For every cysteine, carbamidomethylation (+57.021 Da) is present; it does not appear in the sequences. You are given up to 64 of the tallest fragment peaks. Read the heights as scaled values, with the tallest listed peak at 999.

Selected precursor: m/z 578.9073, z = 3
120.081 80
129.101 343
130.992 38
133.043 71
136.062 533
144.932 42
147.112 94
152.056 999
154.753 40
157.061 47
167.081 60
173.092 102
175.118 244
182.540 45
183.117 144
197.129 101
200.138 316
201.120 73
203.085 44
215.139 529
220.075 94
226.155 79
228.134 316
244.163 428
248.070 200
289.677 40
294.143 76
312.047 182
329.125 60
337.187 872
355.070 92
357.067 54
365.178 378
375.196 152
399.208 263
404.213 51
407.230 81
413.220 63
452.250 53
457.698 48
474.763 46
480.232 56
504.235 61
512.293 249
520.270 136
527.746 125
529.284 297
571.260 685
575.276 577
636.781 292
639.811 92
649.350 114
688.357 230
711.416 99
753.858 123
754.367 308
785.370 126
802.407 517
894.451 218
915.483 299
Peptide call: [Gln->pyro-Glu]-QLS[Phospho]AMSCSSAHLHSR - almost certain, 99%
PTMs: cyclisation to pyroglutamate on the N-terminus and phosphorylation on S3
Formula: C66H108N23O26PS2
Calculated monoisotopic mass: 1733.7015 Da
Mass error: -0.8 ppm
Share of listed intensity explained: 24%
Cleavages seen: 9 of 14
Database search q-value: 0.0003
Source protein: Phosphatidylinositol-3,5-bisphosphate 3-phosphatase MTMR3 (MTMR3, Q13615)
Position in protein: 973-987
Matched peaks:
* 133.043 = imm C(cam)
* 175.118 = y1
* 197.129 = a2
* 294.143 = b3-H3PO4
* 365.178 = b4-H3PO4
* 399.208 = y3
* 404.213 = y7^2+
* 512.293 = y4
* 527.746 = y9^2+
* 571.260 = y10^2+
* 636.781 = y11^2+
* 649.350 = y5
* 894.451 = y8
Probably mixed in: ELLNLAENNK (2+, m/z 579.31): y1 147.112, y3 375.196, y5 575.276, y6 688.357, y7 802.407, y8 915.483

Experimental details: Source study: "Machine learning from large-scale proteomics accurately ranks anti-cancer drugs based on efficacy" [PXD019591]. Sample origin: Homo sapiens. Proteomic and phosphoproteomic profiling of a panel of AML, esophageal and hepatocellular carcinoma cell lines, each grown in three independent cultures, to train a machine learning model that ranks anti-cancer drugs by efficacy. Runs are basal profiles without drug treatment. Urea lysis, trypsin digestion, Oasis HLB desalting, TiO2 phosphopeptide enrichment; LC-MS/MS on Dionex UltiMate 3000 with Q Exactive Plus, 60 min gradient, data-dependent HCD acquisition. Recorded for this sample: material: cancer cell line. Cleaved with trypsin. The instrument was Q Exactive Plus.